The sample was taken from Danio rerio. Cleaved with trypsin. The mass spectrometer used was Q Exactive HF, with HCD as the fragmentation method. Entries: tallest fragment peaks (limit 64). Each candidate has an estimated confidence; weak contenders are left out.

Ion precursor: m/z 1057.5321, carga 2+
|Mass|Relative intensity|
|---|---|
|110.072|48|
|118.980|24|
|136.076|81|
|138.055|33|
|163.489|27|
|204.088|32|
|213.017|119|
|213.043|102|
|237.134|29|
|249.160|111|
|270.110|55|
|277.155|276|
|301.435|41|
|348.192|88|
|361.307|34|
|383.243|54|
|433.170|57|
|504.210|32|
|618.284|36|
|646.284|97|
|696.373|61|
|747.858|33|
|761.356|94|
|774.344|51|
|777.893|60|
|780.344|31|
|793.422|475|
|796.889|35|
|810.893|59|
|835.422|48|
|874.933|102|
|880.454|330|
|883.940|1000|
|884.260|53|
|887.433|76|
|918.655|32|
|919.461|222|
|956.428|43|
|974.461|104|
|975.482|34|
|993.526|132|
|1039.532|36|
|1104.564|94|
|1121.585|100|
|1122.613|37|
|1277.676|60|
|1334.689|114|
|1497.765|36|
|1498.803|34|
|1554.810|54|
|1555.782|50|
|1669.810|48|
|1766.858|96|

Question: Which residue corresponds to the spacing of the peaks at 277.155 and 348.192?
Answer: The difference is 71.037, which corresponds to alanine (A), residue mass 71.037.

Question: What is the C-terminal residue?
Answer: K = lysine.

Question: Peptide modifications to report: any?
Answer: Yep: deamidation on N5.

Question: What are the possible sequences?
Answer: YLAPN[+0.9840]GYGGVQISPPSEHVK, 98%

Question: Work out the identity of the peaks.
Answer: y3+ +HVK = 383.24; y6+ +PSE = 696.37; y7+ +P = 793.42; y8+ +S = 880.45; y9+ +I = 993.53; y10+ +Q = 1121.59; y12+ +GV = 1277.68; y13+ +G = 1334.69; y14+ +Y = 1497.77; y15+ +G = 1554.81; y15++ = 777.89; y16+ +N[+0.9840] = 1669.81; y16++ = 835.42; y17+ +P = 1766.86; y17++ = 883.94; y18++ +A = 919.46; b2+ +YL = 277.16; b3+ +A = 348.19; b7+ = 780.34; y10-NH3+ = 1104.56; y17-H2O++ = 874.93; b19-H2O++ = 975.48; a2+ = 249.16; internal-HV = 237.13; internal-PN[+0.9840]G = 270.11; internal-PN[+0.9840]GY = 433.17; H immonium = 110.07; Y immonium = 136.08

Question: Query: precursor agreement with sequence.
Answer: The m/z should be 1057.5313 in theory, so the error is +0.8 ppm.